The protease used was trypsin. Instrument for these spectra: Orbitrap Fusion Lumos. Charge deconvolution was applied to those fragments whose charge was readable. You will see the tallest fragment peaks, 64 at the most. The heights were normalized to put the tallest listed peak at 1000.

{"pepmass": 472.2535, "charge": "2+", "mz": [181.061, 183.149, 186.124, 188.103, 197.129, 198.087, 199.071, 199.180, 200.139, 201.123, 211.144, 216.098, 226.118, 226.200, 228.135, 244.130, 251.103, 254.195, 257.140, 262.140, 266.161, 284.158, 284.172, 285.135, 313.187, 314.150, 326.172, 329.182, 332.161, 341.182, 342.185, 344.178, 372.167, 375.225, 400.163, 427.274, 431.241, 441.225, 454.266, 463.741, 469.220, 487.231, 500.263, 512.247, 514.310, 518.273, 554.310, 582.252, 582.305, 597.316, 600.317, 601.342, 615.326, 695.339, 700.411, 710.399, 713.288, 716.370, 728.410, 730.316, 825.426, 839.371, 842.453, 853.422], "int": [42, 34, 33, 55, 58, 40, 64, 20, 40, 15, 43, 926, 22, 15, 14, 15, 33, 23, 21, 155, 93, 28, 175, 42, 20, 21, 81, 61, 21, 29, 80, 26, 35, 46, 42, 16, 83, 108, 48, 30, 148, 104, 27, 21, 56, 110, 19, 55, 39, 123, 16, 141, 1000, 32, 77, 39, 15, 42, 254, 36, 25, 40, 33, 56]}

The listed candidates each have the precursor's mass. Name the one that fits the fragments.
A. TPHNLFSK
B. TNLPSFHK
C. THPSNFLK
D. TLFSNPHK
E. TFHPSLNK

TNLPSFHK, listed as B. Count of matched b and y ions: 1 for A, 8 for B, 1 for C, 3 for D and 2 for E.

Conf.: 99%
Ions assigned:
internal LP-28	183.15
a2	188.10
b2-18	198.09
b2-17	199.07
internal NL-28	200.14
internal LP	211.14
b2	216.10
internal NL	228.14
internal FH-28	257.14
y2-18	266.16
y2	284.17
internal FH	285.14
internal PSF-18	314.15
b3	329.18
internal PSF	332.16
internal SFH	372.17
y3	431.24
precursor-17(2+)	463.74
internal PSFH	469.22
y4-18	500.26
y4	518.27
y5-18	597.32
y5	615.33
y6-18	710.40
y6	728.41
y7-17	825.43
y7	842.45